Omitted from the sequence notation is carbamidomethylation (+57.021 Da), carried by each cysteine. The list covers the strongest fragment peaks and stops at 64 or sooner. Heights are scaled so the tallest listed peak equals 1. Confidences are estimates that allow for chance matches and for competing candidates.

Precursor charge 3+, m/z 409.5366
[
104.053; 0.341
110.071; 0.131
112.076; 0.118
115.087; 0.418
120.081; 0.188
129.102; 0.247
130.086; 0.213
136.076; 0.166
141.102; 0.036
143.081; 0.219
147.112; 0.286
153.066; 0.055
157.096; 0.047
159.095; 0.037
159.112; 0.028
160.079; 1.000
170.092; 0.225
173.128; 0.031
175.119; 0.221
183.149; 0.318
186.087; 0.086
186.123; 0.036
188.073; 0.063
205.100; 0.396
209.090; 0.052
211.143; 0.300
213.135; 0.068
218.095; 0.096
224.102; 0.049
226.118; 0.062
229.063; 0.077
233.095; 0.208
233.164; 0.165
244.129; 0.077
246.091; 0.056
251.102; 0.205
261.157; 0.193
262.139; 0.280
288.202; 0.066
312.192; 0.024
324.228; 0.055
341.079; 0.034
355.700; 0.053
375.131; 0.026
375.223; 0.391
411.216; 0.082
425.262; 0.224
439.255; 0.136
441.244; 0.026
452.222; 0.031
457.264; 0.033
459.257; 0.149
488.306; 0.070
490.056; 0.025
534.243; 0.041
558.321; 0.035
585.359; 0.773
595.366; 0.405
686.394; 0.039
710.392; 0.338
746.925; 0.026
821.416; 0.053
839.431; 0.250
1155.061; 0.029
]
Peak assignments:
- 115.087: a2
- 595.366: y5
- 104.053: immonium M
- 710.392: y6
- 839.431: y7
- 425.262: y3
- 175.119: y1
- 143.081: b2
- 110.071: immonium H
- 411.216: y7-H2O^2
- 213.135: y3^2
- 288.202: y2
- 355.700: y6^2
- 534.243: y9-NH3^2
- 375.131: int NME
What it could be:
* AANMEDGIHIR (confidence 99%)
Bonds covered: 7 of 10 | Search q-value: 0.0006 | Precursor neutral mass: 1225.588 Da

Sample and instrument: Proteolytic enzyme: trypsin. Note that the instrument was Q Exactive. Note that fragments of known charge are reported as if singly charged.